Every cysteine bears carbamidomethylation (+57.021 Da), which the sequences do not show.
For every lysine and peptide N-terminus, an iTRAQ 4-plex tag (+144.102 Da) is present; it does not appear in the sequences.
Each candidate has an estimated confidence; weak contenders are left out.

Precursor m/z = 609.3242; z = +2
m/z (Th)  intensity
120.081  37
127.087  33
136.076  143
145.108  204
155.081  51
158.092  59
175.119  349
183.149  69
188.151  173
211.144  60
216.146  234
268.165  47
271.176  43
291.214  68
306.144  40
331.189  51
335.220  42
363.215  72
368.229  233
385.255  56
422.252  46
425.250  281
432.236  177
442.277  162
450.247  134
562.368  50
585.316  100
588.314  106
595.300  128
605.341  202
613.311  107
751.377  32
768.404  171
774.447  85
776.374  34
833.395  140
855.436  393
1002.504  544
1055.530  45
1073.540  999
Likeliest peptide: AFSYYGPLR
Reliability: 99%
Not ruled out: none found
Modifications: only the fixed ones
Chemical formula: C56[13C]3H84N13[15N]O14
Calculated mass: 1216.6362 Da
Precursor mass error: -2.0 ppm
Explained intensity: 78%
Bond coverage: 7 of 8
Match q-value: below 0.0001
Protein match: Serine/arginine-rich splicing factor 7 (Srsf7, Q8BL97)
Neutral mass: 1216.634 Da
Peak annotations: 120.081 is Imm-F; 127.087 is int GP-28; 136.076 is Imm-Y; 145.108 is whole tag; 155.081 is int GP; 158.092 is y1-17; 175.119 is y1; 183.149 is int PL-28; 188.151 is a1; 211.144 is int PL; 216.146 is b1; 268.165 is int GPL; 271.176 is y2-17; 335.220 is a2; 363.215 is b2; 368.229 is y3-17; 385.255 is y3; 422.252 is a3; 425.250 is y4-17; 432.236 is b3-18; 442.277 is y4; 450.247 is b3; 585.316 is a4; 588.314 is y5-17; 595.300 is b4-18; 605.341 is y5; 613.311 is b4; 751.377 is y6-17; 768.404 is y6; 776.374 is b5; 833.395 is b6; 855.436 is y7; 1002.504 is y8

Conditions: The sample is from Mus musculus. The sample: material: sperm; itraq mix: Cmtm4 knockout and wild type. Proteins were cut into peptides with trypsin. Acquisition was done on Q Exactive.